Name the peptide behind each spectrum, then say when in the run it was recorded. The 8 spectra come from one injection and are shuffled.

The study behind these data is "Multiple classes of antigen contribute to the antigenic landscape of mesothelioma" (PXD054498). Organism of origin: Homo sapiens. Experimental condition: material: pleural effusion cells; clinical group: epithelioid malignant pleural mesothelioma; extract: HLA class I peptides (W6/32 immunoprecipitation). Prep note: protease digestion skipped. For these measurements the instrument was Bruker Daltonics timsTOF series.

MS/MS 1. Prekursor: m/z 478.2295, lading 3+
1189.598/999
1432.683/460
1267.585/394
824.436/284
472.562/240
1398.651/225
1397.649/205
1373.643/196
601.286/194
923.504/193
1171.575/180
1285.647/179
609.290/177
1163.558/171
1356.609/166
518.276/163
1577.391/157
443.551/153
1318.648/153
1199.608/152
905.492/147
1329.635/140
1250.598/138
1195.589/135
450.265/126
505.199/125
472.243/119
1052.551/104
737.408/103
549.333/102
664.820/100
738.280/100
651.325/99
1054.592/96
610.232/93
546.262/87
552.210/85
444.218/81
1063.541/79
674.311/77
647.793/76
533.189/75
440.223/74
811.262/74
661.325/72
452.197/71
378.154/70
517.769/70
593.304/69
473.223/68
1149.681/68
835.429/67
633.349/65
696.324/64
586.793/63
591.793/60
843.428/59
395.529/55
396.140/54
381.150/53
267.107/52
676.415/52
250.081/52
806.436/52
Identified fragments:
mz,ion
267.107,internal-EH
381.150,b3
440.223,y10+++
472.562,precursor-NH3+++
517.769,y8-H2O++
586.793,y9-NH3++
737.408,y5
806.436,y6-H2O
824.436,y6
905.492,y7-H2O
923.504,y7
1052.551,y8
1189.598,y9
1250.598,b10-NH3
1318.648,y10
1432.683,precursor
Suggested sequence: NEHEVSKRWTF, almost certain, 99%
Recorded at 19.0 min

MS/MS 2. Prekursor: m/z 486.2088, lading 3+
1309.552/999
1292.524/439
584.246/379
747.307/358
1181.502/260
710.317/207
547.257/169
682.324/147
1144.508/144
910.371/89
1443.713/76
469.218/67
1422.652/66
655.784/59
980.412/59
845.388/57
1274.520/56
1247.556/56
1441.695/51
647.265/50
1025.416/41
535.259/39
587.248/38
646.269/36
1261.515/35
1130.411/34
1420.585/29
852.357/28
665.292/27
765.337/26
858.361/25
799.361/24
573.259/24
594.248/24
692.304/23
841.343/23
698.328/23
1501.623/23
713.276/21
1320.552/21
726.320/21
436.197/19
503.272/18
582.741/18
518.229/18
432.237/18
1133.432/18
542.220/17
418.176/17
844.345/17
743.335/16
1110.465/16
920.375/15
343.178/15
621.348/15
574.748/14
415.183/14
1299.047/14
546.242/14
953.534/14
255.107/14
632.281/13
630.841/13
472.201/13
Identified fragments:
mz,ion
432.237,b3
469.218,y3
547.257,b4
582.741,y8-NH3++
584.246,y4
646.269,y9-H2O++
682.324,a5
692.304,b5-H2O
710.317,b5
747.307,y5
910.371,y6
1144.508,b8
1181.502,y8
1292.524,y9-NH3
1309.552,y9
Suggested sequence: FQRDYYDRMY, almost certain, 99%
Recorded at 18.9 min

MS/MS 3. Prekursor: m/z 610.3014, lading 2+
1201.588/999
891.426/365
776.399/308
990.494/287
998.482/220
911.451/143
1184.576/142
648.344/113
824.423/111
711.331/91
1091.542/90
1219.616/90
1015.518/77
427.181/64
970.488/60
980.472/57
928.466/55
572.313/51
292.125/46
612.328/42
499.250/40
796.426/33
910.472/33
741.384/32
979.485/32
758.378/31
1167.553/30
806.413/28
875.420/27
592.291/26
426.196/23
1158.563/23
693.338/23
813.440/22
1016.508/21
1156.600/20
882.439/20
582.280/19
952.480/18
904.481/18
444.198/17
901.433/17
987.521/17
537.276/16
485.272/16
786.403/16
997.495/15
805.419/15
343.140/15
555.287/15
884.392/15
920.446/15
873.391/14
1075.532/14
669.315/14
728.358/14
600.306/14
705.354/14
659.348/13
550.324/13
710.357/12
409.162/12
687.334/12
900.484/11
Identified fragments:
mz,ion
292.125,y2
426.196,b4-H2O
427.181,b4-NH3
444.198,b4
485.272,internal-QRLS
499.250,b9-H2O++
537.276,y9-H2O++
648.344,y5
710.357,b6-H2O
711.331,b6-NH3
728.358,b6
758.378,y6-H2O
776.399,y6
824.423,b7-NH3
873.391,y7-H2O
891.426,y7
900.484,a8
910.472,b8-H2O
911.451,b8-NH3
928.466,b8
987.521,a9
990.494,y8
997.495,b9-H2O
998.482,b9-NH3
1015.518,b9
1016.508,b9 13C
1091.542,y9
Suggested sequence: QTVDQRLSSW, almost certain, 99%
Recorded at 23.3 min

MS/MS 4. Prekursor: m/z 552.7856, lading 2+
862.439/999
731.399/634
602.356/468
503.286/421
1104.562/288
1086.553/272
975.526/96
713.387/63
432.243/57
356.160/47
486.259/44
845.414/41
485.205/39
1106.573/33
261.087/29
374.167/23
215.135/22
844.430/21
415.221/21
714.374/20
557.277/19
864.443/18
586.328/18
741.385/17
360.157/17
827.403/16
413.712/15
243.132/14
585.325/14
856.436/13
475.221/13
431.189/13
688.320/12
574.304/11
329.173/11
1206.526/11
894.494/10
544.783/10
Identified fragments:
mz,ion
215.135,a2
243.132,b2
261.087,internal-ME
356.160,b3-H2O
360.157,internal-MEV
374.167,b3
415.221,y3-NH3
431.189,internal-MEVA
432.243,y3
485.205,b4-H2O
486.259,y4-NH3
503.286,y4
585.325,y5-NH3
602.356,y5
713.387,y6-H2O
714.374,y6-NH3
731.399,y6
844.430,y7-H2O
845.414,y7-NH3
862.439,y7
975.526,y8
1104.562,precursor
Suggested sequence: EIMEVAKER, almost certain, 99%
Recorded at 11.6 min

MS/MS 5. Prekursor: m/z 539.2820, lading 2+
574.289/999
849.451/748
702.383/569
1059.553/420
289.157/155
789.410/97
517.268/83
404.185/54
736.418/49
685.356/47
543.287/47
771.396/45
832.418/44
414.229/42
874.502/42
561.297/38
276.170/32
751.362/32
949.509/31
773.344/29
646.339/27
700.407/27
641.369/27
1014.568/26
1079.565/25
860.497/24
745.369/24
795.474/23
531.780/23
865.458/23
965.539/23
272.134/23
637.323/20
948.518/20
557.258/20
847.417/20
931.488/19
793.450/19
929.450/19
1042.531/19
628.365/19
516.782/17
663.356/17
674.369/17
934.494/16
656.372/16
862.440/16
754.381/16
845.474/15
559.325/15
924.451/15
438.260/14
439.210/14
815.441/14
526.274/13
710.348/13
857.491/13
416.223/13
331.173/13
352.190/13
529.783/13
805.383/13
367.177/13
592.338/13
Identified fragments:
mz,ion
272.134,y2-NH3
276.170,internal-FK
289.157,y2
404.185,y3
414.229,internal-KGID
416.223,y7-H2O++
517.268,y4
543.287,b5-H2O
557.258,y5-NH3
561.297,b5
574.289,y5
656.372,b6-H2O
685.356,y6-NH3
702.383,y6
771.396,b7-H2O
789.410,b7
832.418,y7-NH3
849.451,y7
931.488,y8-NH3
948.518,y8
Suggested sequence: EVFKGIDNR, almost certain, 99%
Recorded at 13.6 min

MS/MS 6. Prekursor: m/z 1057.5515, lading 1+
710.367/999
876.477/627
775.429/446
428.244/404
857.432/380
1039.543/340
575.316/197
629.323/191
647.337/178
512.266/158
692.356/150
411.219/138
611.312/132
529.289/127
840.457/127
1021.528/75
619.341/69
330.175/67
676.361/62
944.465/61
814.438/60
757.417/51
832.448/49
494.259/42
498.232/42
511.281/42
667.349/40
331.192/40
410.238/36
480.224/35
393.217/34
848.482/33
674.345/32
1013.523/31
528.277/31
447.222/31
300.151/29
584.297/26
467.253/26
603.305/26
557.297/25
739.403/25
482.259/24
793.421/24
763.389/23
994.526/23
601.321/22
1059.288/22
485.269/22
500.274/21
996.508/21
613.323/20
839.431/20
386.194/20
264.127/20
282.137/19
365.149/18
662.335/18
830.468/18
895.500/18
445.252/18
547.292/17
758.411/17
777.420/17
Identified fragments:
mz,ion
300.151,internal-PTT
331.192,internal-TTK
393.217,y3-H2O
411.219,y3
428.244,internal-PTTK
447.222,internal-FPTT
494.259,y4-H2O
512.266,y4
528.277,b5-H2O
529.289,internal-PTTKT
613.323,y5
619.341,a6
629.323,b6-H2O
647.337,b6
692.356,y6-H2O
710.367,y6
757.417,b7-H2O
758.411,b7-NH3
775.429,b7
839.431,y7-H2O
848.482,a8
857.432,y7
876.477,b8
944.465,y8
1039.543,precursor-H2O
Suggested sequence: LSFPTTKTY, almost certain, 99%
Recorded at 25.1 min

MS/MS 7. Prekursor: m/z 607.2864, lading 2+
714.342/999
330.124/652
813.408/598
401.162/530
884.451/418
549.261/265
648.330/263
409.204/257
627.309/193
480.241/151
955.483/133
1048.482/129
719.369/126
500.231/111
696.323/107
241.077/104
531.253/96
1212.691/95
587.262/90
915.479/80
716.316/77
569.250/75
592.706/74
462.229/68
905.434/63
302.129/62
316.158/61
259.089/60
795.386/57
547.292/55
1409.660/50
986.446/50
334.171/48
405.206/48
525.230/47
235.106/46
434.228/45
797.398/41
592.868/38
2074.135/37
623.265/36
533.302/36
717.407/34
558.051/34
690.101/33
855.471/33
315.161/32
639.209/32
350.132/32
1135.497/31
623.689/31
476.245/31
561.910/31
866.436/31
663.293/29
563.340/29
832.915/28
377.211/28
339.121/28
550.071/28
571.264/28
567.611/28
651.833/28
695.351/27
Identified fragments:
mz,ion
235.106,internal-SF
241.077,b2-H2O
259.089,b2
302.129,a3
315.161,internal-AKD
316.158,internal-VSF-H2O
330.124,b3
334.171,internal-VSF
401.162,b4
405.206,internal-AVSF
409.204,y3
462.229,y4-H2O
480.241,y4
500.231,b5
569.250,b6-H2O
587.262,b6
627.309,y5
696.323,y6-H2O
714.342,y6
716.316,b7-H2O
795.386,y7-H2O
813.408,y7
866.436,y8-H2O
884.451,y8
955.483,y9
1048.482,b10
Suggested sequence: (+42.01)-TDAAVSFAKDF, almost certain, 99%
Recorded at 49.6 min

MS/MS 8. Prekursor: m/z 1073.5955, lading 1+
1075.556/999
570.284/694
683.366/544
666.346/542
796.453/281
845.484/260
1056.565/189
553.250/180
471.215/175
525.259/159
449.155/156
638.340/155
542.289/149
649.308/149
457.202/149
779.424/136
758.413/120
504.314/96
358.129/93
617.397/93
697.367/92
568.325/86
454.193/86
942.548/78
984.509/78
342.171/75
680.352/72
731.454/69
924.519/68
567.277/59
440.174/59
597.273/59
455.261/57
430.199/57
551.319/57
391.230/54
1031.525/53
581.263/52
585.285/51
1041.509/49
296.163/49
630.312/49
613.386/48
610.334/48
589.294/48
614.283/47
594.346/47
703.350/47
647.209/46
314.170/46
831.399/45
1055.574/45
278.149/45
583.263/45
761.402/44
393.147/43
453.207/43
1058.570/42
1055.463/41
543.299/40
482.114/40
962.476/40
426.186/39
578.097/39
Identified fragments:
mz,ion
278.149,y2
342.171,internal-NNL
358.129,internal-ENN
391.230,y3
440.174,b4-NH3
455.261,internal-NNLI
457.202,b4
471.215,internal-ENNL
504.314,y4
542.289,a5
543.299,a5 13C
553.250,b5-NH3
570.284,b5
617.397,y5
666.346,b6-NH3
683.366,b6
731.454,y6
779.424,b7-NH3
796.453,b7
845.484,y7
924.519,b8
1055.574,precursor-H2O
1056.565,precursor-NH3
Suggested sequence: VENNLILKM, almost certain, 99%
Recorded at 34.3 min